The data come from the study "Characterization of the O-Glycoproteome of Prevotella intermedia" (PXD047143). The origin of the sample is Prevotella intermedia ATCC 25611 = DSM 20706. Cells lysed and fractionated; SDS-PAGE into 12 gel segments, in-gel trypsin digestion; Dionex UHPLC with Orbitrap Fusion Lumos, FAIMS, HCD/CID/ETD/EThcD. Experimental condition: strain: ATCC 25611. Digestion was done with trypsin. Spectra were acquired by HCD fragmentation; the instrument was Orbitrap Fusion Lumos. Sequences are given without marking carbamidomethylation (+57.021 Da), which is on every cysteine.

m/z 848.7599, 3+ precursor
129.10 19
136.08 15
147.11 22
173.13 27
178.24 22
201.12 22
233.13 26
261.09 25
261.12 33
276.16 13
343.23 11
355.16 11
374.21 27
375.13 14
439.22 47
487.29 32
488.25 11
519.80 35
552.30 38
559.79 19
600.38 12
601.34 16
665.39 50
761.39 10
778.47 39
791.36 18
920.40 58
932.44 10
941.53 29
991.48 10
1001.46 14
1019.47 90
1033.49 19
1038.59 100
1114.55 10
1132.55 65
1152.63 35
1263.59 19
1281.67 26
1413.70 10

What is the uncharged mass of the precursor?
2543.258 Da, the result of (m/z minus 1.00728) times 3.

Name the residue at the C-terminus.
Lysine, symbol K.

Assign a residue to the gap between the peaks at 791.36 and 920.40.
A residue mass of 129.04, that of glutamate (E), matches the observed gap of 129.04.

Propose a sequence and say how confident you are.
- VTDTDKMEVLMENPYILIYEK (almost certain, 99%)

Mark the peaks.
y(1)-H2O = 129.10; imm Y = 136.08; y(1) = 147.11; a(2) = 173.13; b(2) = 201.12; PY-CO internal = 233.13; ME internal = 261.09; PY internal = 261.12; y(2) = 276.16; PYI internal = 374.21; MEN internal = 375.13; y(3) = 439.22; PYIL internal = 487.29; KMEV internal = 488.25; y(8) 2+ = 519.80; y(4) = 552.30; PYILI internal = 600.38; y(5) = 665.39; y(6) = 778.47; b(7) = 791.36; b(8) = 920.40; y(7) = 941.53; a(9) = 991.48; b(9)-H2O = 1001.46; b(9) = 1019.47; y(8) = 1038.59; b(10)-H2O = 1114.55; b(10) = 1132.55; y(9) = 1152.63; b(11) = 1263.59; y(10) = 1281.67

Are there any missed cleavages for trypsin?
n = 1; after K6.

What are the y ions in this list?
y1, y2, y3, y4, y5, y6, y7, y8, y9 and y10.

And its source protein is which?
Chaperonin GroEL (groL, A0A246EU22), residues 205 to 225; number of other genes with the same peptide: 3.